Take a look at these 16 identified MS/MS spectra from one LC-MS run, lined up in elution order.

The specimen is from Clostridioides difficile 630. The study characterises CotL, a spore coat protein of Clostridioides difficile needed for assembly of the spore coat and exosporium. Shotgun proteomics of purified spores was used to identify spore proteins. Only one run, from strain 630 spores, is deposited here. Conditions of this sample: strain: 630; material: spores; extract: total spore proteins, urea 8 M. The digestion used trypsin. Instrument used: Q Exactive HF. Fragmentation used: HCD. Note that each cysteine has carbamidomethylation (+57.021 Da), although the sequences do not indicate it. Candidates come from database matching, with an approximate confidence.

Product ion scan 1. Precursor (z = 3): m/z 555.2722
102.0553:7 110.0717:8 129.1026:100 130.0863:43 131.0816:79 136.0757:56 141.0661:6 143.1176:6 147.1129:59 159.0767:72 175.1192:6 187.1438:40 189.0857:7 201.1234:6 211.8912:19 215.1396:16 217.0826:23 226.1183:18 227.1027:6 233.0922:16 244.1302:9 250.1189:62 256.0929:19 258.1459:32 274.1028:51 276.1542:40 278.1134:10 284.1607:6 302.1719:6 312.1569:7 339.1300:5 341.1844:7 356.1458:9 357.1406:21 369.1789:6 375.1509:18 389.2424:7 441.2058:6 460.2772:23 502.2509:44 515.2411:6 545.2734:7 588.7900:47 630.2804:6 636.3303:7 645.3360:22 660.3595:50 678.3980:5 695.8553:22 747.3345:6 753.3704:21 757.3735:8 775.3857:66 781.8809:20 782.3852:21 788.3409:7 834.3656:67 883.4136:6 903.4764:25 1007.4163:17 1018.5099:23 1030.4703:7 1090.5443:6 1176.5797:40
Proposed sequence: TGDTISADKDAEALEK, 0.99
Interpreted peaks:
- y1-H2O, 129.1026
- a2, 131.0816
- b2, 159.0767
- y7, 775.3857
- y1, 147.1129
- b3, 274.1028
- y6, 660.3595
- y11++, 588.7900
- y1-NH3, 130.0863
- y11, 1176.5797
- internal-TI-CO, 187.1438
- y2, 276.1542
- y2-H2O, 258.1459
- y8, 903.4764
- y4, 460.2772
- y9, 1018.5099
- internal-DT, 217.0826
- y12++, 645.3360
- y13++, 695.8553
- y15++ isotope, 782.3852
- b4-H2O, 357.1406
- y14++, 753.3704
- y15++, 781.8809
- b3-H2O, 256.0929
- b4, 375.1509
- internal-TI, 215.1396
- internal-DK, 244.1302
- y7-H2O, 757.3735
- y12-H2O++, 636.3303
- immonium E, 102.0553
- y10++, 545.2734
- y3, 389.2424
- internal-DT-CO, 189.0857
- b2-H2O, 141.0661
- internal-TIS, 302.1719
- internal-IS, 201.1234
- internal-TIS-H2O, 284.1607

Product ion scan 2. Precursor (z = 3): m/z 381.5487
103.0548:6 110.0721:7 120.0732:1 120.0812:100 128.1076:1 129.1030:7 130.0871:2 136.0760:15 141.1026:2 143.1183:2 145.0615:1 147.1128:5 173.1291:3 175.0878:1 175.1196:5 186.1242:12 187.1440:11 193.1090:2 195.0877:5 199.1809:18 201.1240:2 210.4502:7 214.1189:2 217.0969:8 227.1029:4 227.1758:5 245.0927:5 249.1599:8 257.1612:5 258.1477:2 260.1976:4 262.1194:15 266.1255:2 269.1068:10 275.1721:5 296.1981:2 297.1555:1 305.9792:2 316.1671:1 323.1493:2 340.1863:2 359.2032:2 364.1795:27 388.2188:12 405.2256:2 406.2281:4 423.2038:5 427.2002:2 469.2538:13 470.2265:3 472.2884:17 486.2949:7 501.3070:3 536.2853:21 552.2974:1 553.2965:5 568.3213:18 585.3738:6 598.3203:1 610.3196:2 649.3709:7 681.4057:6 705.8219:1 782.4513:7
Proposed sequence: FNVTIVGHQK, 0.99
Interpreted peaks:
- immonium F, 120.0812
- y5, 568.3213
- b2, 262.1194
- y4, 469.2538
- y1-H2O, 129.1030
- y7, 782.4513
- immonium H, 110.0721
- y6, 681.4057
- y2, 275.1721
- y1, 147.1128
- y2-H2O, 257.1612
- b2-NH3, 245.0927
- y2-NH3, 258.1477
- y1-NH3, 130.0871
- internal-GHQ, 323.1493

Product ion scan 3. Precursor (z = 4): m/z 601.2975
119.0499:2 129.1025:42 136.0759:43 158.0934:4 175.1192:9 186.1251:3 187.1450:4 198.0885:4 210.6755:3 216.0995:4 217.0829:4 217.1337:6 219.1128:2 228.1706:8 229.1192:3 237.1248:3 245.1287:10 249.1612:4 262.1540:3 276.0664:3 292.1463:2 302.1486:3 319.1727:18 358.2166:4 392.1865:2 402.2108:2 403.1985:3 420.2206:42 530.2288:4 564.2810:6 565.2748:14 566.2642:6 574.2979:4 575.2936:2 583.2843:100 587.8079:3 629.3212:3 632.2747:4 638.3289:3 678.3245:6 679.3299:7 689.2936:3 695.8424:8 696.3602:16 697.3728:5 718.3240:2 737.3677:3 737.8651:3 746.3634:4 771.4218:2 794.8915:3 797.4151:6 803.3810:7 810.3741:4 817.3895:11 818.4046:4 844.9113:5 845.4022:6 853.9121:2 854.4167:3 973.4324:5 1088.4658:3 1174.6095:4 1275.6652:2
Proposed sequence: VKDCEGKPFLTDTNTLYTGSR, 0.98
Interpreted peaks:
- y5, 583.2843
- immonium Y, 136.0759
- y4, 420.2206
- y3, 319.1727
- y6, 696.3602
- y5-H2O, 565.2748
- b7, 817.3895
- y2-NH3, 245.1287
- y1, 175.1192
- b2, 228.1706
- b12++, 695.8424
- y6-NH3, 679.3299
- b14++, 803.3810
- b15-NH3++, 845.4022
- y7, 797.4151
- y5-NH3, 566.2642
- y10++, 564.2810
- b15-H2O++, 844.9113
- b5, 632.2747
- b13++, 746.3634
- internal-TD, 217.0829
- y1-NH3, 158.0934
- internal-TN-H2O, 198.0885
- internal-PFL, 358.2166
- internal-TN, 216.0995
- b10, 1174.6095
- y2, 262.1540
- b11-H2O++, 629.3212
- b13-H2O++ isotope, 737.8651
- b11++, 638.3289
- y4-NH3, 403.1985
- b13-H2O++, 737.3677
- y3-NH3, 302.1486
- b10++, 587.8079
- internal-DC, 276.0664
- b15++ isotope, 854.4167
- internal-GK, 186.1251
- b6, 689.2936
- b15++, 853.9121
- y5++, 292.1463
- b11, 1275.6652
- y4-H2O, 402.2108

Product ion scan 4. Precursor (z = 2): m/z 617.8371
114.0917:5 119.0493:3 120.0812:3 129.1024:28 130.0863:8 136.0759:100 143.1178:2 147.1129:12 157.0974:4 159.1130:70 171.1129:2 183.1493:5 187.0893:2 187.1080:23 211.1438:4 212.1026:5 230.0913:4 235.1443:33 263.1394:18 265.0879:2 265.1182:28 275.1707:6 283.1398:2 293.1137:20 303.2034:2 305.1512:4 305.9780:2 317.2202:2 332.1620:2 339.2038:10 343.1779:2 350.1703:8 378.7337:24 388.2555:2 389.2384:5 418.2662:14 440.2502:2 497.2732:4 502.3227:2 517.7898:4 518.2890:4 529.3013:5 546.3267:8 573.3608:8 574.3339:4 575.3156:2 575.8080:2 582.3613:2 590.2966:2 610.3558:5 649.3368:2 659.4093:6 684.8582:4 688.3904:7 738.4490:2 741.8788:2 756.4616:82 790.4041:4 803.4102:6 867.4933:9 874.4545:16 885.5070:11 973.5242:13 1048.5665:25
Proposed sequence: SVYEPLQTGIK, 0.99
Interpreted peaks:
- immonium Y, 136.0759
- y7, 756.4616
- a2, 159.1130
- y1-H2O, 129.1024
- internal-YE-CO, 265.1182
- y9, 1048.5665
- y7++, 378.7337
- b2, 187.1080
- internal-YE, 293.1137
- y4, 418.2662
- y1, 147.1129
- y8, 885.5070
- internal-PLQ, 339.2038
- y8-H2O, 867.4933
- b3, 350.1703
- y5, 546.3267
- y1-NH3, 130.0863
- y6, 659.4093
- y5-NH3, 529.3013
- internal-PLQTGI, 610.3558
- internal-PL-CO, 183.1493
- internal-PLQTG, 497.2732
- internal-PL, 211.1438
- y7-H2O, 738.4490
- internal-GI-CO, 143.1178
- y3, 317.2202
- internal-GI, 171.1129
- b3-H2O, 332.1620
- internal-PLQT, 440.2502
Looks chimeric with: VYVADDALLEK [z=2] - b2 263.1394, y3 389.2384, y4 502.3227, y5 573.3608, y6 688.3904, y7 803.4102, y8 874.4545, y9 973.5242

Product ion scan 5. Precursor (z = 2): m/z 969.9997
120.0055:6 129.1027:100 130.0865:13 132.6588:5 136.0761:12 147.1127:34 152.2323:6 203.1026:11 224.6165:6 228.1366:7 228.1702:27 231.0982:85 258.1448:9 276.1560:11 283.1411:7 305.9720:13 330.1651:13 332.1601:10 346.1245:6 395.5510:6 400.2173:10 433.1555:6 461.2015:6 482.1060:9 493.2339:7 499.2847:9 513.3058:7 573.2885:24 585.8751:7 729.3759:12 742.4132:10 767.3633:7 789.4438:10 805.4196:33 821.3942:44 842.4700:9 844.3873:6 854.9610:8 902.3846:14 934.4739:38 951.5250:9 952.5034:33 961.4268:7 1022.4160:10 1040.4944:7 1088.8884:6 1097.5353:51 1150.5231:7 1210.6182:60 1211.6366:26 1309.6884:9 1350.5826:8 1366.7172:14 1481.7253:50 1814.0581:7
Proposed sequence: TEVKDGVLYISSEEIEK, 0.99
Interpreted peaks:
- y1-H2O, 129.1027
- b2, 231.0982
- y10, 1210.6182
- y9, 1097.5353
- y13, 1481.7253
- y7, 821.3942
- y8, 934.4739
- y1, 147.1127
- y14++, 805.4196
- internal-VK, 228.1702
- b5, 573.2885
- y12, 1366.7172
- y1-NH3, 130.0865
- b3, 330.1651
- b7, 729.3759
- immonium Y, 136.0761
- a2, 203.1026
- y2, 276.1560
- internal-VKDG, 400.2173
- y2-H2O, 258.1448
- y11, 1309.6884
- b8, 842.4700
- y15++, 854.9610
- b14-NH3++, 767.3633
- internal-SSEE, 433.1555
- internal-SEE, 346.1245

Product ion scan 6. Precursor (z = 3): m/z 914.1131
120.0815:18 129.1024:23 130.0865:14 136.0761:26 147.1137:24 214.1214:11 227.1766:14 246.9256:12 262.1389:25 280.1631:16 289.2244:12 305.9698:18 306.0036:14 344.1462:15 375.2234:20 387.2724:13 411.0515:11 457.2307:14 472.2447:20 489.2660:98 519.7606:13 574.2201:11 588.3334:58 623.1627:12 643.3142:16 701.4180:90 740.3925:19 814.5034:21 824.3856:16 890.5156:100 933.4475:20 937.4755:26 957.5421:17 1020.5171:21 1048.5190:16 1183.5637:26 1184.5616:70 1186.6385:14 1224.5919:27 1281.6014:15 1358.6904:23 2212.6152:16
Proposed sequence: SVLHTGDNLTGEGTGDDEQILVNLDK, 0.99
Interpreted peaks:
- y4, 489.2660
- y6, 701.4180
- y5, 588.3334
- b12, 1224.5919
- b23++, 1183.5637
- b9, 937.4755
- y2, 262.1389
- y1, 147.1137
- y12, 1358.6904
- y1-H2O, 129.1024
- b10-H2O, 1020.5171
- y7, 814.5034
- y3, 375.2234
- y4-NH3, 472.2447
- b8, 824.3856
- b13, 1281.6014
- y10, 1186.6385
- y1-NH3, 130.0865
- internal-IL, 227.1766
- b10++, 519.7606

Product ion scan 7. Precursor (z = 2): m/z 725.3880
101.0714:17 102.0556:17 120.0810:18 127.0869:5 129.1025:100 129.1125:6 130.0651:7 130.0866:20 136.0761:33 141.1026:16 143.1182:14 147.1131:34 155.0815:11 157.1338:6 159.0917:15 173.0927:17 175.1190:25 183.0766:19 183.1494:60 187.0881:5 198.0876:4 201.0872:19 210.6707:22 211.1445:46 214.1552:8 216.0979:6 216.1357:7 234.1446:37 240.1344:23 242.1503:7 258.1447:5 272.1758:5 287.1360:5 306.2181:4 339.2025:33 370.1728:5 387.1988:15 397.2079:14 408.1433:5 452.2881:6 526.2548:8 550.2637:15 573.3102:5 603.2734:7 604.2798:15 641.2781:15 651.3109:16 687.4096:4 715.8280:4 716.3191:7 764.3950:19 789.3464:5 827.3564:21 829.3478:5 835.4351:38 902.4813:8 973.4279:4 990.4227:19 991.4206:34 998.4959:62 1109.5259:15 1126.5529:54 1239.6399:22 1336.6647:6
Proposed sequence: LPIQYALTYPDR, 0.99
Interpreted peaks:
- y8, 998.4959
- a2, 183.1494
- y9, 1126.5529
- b2, 211.1445
- y7, 835.4351
- immonium Y, 136.0761
- internal-PIQ, 339.2025
- y1, 175.1190
- y10, 1239.6399
- y6, 764.3950
- immonium Q, 101.0714
- y5, 651.3109
- y9-NH3, 1109.5259
- y4, 550.2637
- y3, 387.1988
- immonium R, 129.1125
- b4, 452.2881
- y3-NH3, 370.1728
- b3-H2O, 306.2181

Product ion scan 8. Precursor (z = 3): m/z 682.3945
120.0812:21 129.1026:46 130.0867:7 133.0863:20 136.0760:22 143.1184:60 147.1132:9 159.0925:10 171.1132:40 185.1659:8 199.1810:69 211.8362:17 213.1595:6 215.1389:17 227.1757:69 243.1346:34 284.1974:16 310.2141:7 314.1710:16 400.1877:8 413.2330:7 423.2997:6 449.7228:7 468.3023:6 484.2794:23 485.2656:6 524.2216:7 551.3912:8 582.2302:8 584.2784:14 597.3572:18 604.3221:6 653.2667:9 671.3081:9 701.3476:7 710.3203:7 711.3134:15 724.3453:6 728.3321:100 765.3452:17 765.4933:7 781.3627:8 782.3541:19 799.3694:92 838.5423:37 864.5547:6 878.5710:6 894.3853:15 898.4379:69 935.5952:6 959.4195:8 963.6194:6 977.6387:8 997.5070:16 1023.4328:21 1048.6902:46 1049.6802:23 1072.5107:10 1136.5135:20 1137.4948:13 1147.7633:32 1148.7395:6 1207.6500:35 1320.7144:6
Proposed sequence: AVIEAIKLPLVVAGSGNHEK, 0.99
Interpreted peaks:
- y7, 728.3321
- y8, 799.3694
- y9, 898.4379
- a2, 143.1184
- y1-H2O, 129.1026
- b10, 1048.6902
- b2, 171.1132
- b8, 838.5423
- y12, 1207.6500
- internal-IE, 243.1346
- b5, 484.2794
- y8-NH3, 782.3541
- b6, 597.3572
- internal-IE-CO, 215.1389
- b3, 284.1974
- y10, 997.5070
- internal-IEA, 314.1710
- y7-NH3, 711.3134
- y5, 584.2784
- y1, 147.1132
- y6, 671.3081
- internal-VI-CO, 185.1659
- y8-H2O, 781.3627
- y8++, 400.1877
- y7-H2O, 710.3203
- y9++, 449.7228
- y1-NH3, 130.0867
- internal-PLV, 310.2141
- b4, 413.2330
- b9, 935.5952
- y13, 1320.7144
- internal-LPLV, 423.2997
- b9++, 468.3023
- internal-VI, 213.1595
- y12++, 604.3221
Looks chimeric with: LLIEELEDNM[Oxidation]K [z=2] - b2 227.1757, y6 765.3452, y7 894.3853, y8 1023.4328, y9 1136.5135

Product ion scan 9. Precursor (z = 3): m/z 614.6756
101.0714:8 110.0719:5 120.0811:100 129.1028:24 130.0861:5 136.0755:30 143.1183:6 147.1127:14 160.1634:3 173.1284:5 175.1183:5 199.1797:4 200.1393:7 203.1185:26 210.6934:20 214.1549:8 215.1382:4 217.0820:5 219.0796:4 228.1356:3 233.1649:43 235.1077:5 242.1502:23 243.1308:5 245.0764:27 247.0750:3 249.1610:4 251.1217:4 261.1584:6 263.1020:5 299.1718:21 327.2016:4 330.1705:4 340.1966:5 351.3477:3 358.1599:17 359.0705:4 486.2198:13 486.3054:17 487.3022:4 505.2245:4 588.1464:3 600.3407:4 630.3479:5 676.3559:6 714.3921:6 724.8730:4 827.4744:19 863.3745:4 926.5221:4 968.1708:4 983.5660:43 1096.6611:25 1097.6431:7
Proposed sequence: LFDELQIGVLNNPNKK, 0.99
Interpreted peaks:
- immonium F, 120.0811
- y9, 983.5660
- a2, 233.1649
- internal-DE, 245.0764
- y10, 1096.6611
- y1-H2O, 129.1028
- internal-LQ, 242.1502
- internal-QIG, 299.1718
- y7, 827.4744
- internal-DEL, 358.1599
- y4, 486.3054
- y1, 147.1127
- internal-DELQ, 486.2198
- internal-LQ-CO, 214.1549
- immonium Q, 101.0714
- internal-LN-CO, 200.1393
- b2, 261.1584
- y6, 714.3921
- internal-PNK, 340.1966
- internal-FD-CO, 235.1077
- y1-NH3, 130.0861
- internal-FD, 263.1020
- internal-DE-CO, 217.0820
- internal-VLN, 327.2016
- b4, 505.2245
- y5, 600.3407
- internal-LN, 228.1356

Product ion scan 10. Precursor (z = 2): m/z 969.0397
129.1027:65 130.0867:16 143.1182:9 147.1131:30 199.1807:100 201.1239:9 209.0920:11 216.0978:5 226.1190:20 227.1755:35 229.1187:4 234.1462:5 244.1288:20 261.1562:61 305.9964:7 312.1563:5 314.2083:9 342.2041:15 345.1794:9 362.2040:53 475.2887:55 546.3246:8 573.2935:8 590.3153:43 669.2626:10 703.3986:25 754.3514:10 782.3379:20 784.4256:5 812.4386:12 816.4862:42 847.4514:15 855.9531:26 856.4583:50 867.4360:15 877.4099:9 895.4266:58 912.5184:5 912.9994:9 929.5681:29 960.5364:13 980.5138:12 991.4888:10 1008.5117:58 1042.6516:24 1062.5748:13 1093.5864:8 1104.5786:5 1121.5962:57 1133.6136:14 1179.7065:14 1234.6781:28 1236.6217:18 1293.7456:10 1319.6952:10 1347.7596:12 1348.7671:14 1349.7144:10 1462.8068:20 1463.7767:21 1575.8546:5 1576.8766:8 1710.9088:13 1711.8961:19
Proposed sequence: LISGGTDNHLILLDLTNK, 0.99
Interpreted peaks:
- a2, 199.1807
- y1-H2O, 129.1027
- y2, 261.1562
- b9, 895.4266
- b10, 1008.5117
- b11, 1121.5962
- y4, 475.2887
- y3, 362.2040
- y16++ isotope, 856.4583
- y5, 590.3153
- y7, 816.4862
- b2, 227.1755
- y1, 147.1131
- y8, 929.5681
- b12, 1234.6781
- y16++, 855.9531
- y6, 703.3986
- y9, 1042.6516
- y2-NH3, 244.1288
- y1-NH3, 130.0867
- internal-LLD, 342.2041
- a9, 867.4360
- b13 isotope, 1348.7671
- y10, 1179.7065
- y16, 1710.9088
- b13, 1347.7596
- a10, 980.5138
- y15++, 812.4386
- y11, 1293.7456
- b10-NH3, 991.4888
- b9-H2O, 877.4099
- internal-IS, 201.1239
- b3, 314.2083
- y3-NH3, 345.1794
- y5-NH3, 573.2935
- b11-NH3, 1104.5786
- internal-TN, 216.0978
- internal-LD, 229.1187
Looks chimeric with: AFGGADTWATSNTIAAGISK [z=2] - y2 234.1462, y6 546.3246, y11 1062.5748, y12 1133.6136, y13 1319.6952

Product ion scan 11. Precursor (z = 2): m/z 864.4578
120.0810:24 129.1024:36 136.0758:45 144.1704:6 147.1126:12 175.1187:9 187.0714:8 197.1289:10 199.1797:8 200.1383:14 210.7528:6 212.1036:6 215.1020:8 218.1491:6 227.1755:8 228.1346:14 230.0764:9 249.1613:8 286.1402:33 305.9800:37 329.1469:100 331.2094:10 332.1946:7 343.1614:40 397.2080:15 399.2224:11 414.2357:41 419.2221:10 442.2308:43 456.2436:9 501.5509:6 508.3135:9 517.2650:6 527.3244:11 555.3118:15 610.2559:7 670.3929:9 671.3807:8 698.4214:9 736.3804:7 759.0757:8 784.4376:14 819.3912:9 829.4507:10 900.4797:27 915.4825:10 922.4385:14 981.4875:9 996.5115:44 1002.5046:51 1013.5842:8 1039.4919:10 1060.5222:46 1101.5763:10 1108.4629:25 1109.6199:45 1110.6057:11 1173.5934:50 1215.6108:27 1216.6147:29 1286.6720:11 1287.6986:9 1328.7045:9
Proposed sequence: VDNLIIGGGM[Oxidation]AYTFLK, 0.99
Interpreted peaks:
- b3, 329.1469
- y11, 1173.5934
- y10, 1060.5222
- immonium Y, 136.0758
- y10-CH4SO, 996.5115
- b4, 442.2308
- a4, 414.2357
- internal-DNL, 343.1614
- y1-H2O, 129.1024
- immonium F, 120.0810
- b5, 555.3118
- internal-IGG, 228.1346
- y1, 147.1126
- y12, 1286.6720
- internal-DNLI, 456.2436
- y4, 508.3135
- y5, 671.3807
- b2, 215.1020

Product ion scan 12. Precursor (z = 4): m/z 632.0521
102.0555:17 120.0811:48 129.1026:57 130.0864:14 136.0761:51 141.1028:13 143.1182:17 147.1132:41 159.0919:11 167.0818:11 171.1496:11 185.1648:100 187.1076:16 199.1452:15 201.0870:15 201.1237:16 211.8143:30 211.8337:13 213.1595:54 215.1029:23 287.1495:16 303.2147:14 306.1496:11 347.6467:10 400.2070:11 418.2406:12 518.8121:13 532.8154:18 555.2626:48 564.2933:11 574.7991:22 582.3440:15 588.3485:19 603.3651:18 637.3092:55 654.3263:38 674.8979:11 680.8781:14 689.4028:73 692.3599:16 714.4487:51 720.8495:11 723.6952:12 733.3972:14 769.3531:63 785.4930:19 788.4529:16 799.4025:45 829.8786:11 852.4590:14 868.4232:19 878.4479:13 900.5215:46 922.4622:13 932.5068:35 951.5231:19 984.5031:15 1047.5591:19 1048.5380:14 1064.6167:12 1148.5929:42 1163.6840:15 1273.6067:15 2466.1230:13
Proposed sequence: FRPHNFPFTEPSAEVDVTCFK, 0.90
Interpreted peaks:
- y6, 769.3531
- y1-H2O, 129.1026
- b10++, 637.3092
- immonium F, 120.0811
- y4, 555.2626
- b6, 799.4025
- y1, 147.1132
- y5, 654.3263
- y7, 868.4232
- immonium E, 102.0555
- b2-NH3, 287.1495
- b10, 1273.6067
- y1-NH3, 130.0864
- b7-H2O, 878.4479
- b12-NH3++, 720.8495
- b6++, 400.2070

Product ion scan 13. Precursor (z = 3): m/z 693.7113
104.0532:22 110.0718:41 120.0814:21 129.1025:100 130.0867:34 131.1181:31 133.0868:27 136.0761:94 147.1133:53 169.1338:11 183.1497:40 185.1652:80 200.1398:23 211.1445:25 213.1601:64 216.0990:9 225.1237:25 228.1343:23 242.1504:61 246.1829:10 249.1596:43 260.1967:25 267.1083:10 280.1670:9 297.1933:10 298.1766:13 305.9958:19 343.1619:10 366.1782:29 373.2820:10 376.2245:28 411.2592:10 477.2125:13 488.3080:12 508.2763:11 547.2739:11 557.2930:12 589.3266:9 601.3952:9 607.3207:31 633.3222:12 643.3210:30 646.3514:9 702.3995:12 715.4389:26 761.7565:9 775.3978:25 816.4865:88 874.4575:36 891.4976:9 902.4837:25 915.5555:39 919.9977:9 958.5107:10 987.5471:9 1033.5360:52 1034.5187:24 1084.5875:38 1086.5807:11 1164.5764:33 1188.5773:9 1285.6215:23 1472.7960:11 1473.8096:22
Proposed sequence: IQVEHPVTEMVTNLDLIK, 0.99
Interpreted peaks:
- y1-H2O, 129.1025
- y7, 816.4865
- b2, 242.1504
- y1, 147.1133
- b9, 1033.5360
- immonium H, 110.0718
- y8, 915.5555
- y1-NH3, 130.0867
- b10, 1164.5764
- b5, 607.3207
- internal-VEH, 366.1782
- y6, 715.4389
- y2, 260.1967
- b2-NH3, 225.1237
- immonium M, 104.0532
- internal-PVT, 298.1766
- y4, 488.3080
- y13, 1472.7960
- y3, 373.2820
- internal-NLD, 343.1619
- y5, 601.3952
- internal-PVT-H2O, 280.1670

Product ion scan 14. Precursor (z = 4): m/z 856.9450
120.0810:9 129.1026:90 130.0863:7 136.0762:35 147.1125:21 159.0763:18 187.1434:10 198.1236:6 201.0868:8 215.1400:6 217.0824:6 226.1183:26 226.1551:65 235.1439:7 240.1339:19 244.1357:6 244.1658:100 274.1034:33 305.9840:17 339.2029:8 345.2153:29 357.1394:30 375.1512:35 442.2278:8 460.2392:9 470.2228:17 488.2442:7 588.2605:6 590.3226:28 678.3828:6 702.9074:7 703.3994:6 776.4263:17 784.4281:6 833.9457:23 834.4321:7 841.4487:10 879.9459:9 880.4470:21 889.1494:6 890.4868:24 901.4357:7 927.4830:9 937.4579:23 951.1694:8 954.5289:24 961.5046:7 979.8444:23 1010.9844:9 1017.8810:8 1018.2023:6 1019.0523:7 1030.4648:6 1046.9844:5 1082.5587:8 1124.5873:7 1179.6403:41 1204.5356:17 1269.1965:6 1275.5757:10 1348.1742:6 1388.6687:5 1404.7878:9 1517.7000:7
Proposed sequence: TGDTISADKDAEALEKIDFPKPQIYYAVTPK, 0.99
Interpreted peaks:
- y2, 244.1658
- y1-H2O, 129.1026
- y2-H2O, 226.1551
- y10, 1179.6403
- immonium Y, 136.0762
- b4, 375.1512
- b3, 274.1034
- b4-H2O, 357.1394
- y3, 345.2153
- y10++, 590.3226
- internal-PQ, 226.1183
- y8, 954.5289
- y15++, 890.4868
- b18++, 937.4579
- y26+++, 979.8444
- y14++, 833.9457
- y1, 147.1125
- b2, 159.0763
- b5-H2O, 470.2228
- b12, 1204.5356
- y13++, 776.4263
- internal-TI-CO, 187.1434
- b13, 1275.5757
- y7, 841.4487
- b17++, 879.9459
- immonium F, 120.0810
- y12, 1404.7878
- b19++, 1010.9844
- internal-AE, 201.0868
- internal-PQI, 339.2029
- y1-NH3, 130.0863
- b15, 1517.7000
- y17++, 1019.0523
- y12++, 702.9074
- internal-TI, 215.1400
- internal-DT, 217.0824
- internal-PQ-CO, 198.1236
- y6, 678.3828
- b14, 1388.6687

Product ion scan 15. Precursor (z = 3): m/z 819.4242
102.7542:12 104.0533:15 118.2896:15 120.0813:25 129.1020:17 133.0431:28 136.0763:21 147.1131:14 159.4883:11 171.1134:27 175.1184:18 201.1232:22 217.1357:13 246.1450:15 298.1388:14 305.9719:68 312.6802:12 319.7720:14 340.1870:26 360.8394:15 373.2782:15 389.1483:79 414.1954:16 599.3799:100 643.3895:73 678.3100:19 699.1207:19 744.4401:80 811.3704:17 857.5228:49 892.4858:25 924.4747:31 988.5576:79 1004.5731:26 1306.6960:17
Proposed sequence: TPPELASDIMENGIMLTGGGALLR, 0.90
Interpreted peaks:
- y8, 744.4401
- y10, 988.5576
- y7, 643.3895
- y9, 857.5228
- b9, 924.4747
- a2, 171.1134
- internal-PEL, 340.1870
- y1, 175.1184
- b8, 811.3704
- immonium M, 104.0533

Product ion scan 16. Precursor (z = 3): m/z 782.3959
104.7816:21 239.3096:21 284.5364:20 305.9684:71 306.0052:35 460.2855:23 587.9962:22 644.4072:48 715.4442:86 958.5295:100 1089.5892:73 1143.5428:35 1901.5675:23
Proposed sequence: TPGFTPADIENLMNEAAILTAR, 0.90
Interpreted peaks:
- y9, 958.5295
- y7, 715.4442
- y6, 644.4072
- y4, 460.2855